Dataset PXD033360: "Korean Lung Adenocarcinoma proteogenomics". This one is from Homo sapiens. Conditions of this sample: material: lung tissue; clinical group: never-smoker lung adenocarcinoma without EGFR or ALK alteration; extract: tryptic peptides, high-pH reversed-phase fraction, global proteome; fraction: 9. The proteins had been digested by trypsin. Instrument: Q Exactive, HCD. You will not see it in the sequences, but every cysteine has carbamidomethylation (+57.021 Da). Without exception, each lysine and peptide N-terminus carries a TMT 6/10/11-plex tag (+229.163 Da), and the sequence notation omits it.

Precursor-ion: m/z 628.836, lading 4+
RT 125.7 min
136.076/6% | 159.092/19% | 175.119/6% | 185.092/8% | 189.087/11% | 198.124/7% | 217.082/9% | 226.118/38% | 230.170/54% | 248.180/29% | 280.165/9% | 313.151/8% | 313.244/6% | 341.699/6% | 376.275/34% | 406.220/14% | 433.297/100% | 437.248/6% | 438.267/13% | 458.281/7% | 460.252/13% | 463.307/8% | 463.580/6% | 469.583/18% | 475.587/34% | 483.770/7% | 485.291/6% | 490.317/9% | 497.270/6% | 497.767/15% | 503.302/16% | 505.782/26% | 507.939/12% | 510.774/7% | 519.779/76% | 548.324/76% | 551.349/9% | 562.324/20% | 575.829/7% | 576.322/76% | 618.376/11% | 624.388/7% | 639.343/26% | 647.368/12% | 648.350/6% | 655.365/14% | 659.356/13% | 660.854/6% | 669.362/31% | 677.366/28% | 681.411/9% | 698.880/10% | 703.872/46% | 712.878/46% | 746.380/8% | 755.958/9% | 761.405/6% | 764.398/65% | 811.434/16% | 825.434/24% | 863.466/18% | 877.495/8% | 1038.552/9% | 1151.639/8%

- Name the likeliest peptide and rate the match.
    IDRGETHLWSPQVSEDGK	high, 99%

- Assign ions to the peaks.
  159.092 [imm(W)], 185.092 [int SP], 189.087 [int SE-CO], 198.124 [int PQ-CO], 217.082 [int SE], 226.118 [int PQ], 230.170 [intact tag], 313.151 [int SPQ], 376.275 [y1], 433.297 [y2], 458.281 [b2], 475.587 [b10^3], 507.939 [b11^3], 510.774 [b7-H2O^2], 519.779 [b7^2], 548.324 [y3], 576.322 [b8^2], 659.356 [y4-H2O], 660.854 [b9-NH3^2], 669.362 [b9^2], 677.366 [y4], 703.872 [b10-H2O^2], 712.878 [b10^2], 761.405 [b11^2], 764.398 [y5], 825.434 [b12^2], 863.466 [y6], 1038.552 [b7], 1151.639 [b8]